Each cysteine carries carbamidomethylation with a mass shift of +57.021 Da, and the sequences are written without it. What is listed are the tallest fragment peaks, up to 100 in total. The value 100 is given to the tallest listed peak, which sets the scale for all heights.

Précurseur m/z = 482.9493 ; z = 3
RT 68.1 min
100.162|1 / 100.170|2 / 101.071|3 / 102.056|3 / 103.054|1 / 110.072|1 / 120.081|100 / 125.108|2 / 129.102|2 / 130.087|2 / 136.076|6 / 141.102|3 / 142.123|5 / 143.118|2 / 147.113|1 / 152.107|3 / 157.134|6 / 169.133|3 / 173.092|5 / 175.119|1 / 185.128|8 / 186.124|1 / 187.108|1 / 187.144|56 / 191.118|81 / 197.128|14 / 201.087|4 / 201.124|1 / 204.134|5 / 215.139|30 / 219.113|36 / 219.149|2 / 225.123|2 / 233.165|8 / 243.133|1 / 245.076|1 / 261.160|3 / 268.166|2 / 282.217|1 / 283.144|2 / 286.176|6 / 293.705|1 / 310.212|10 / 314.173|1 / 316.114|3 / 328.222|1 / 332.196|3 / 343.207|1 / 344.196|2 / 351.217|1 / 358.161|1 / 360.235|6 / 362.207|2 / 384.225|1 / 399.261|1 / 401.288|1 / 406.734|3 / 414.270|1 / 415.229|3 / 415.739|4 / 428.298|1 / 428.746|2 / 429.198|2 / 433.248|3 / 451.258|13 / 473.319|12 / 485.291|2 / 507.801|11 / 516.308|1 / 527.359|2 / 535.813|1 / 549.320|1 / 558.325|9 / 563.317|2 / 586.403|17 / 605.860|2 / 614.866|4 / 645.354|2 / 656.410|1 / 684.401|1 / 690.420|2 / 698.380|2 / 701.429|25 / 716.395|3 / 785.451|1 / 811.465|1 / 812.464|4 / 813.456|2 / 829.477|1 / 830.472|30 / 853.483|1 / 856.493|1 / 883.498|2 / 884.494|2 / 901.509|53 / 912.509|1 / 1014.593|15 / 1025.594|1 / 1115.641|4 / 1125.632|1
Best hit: no peptide assigned

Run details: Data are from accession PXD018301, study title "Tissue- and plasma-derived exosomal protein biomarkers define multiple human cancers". Organisms in this study: Homo sapiens and Mus musculus. Experimental condition: strain: 4T1 (breast cancer cell line); material: exosomes from cell culture supernatant; extract: sequential ultracentrifugation, tryptic digest. The protease here was trypsin. Fragmented by HCD.